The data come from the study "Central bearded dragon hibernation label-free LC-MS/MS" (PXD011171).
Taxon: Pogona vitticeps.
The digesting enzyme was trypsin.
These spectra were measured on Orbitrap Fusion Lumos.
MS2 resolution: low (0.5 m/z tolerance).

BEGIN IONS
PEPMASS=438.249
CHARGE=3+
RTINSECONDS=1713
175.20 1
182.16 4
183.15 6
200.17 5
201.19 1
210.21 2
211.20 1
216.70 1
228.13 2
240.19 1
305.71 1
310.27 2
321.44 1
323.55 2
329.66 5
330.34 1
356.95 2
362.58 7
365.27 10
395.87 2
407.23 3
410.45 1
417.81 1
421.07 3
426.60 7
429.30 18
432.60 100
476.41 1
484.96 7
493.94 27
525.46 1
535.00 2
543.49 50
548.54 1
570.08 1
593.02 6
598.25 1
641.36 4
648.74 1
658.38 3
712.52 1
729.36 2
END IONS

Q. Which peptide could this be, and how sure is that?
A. QVVEKAPERTR, probability 99%

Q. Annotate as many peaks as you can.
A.
- 200.17: a2
- 210.21: b2-H2O
- 365.27: y6++
- 429.30: y7++
- 432.60: precursor-H2O+++
- 484.96: y8-H2O++
- 493.94: y8++
- 543.49: y9++
- 593.02: y10++
- 641.36: y5-NH3
- 658.38: y5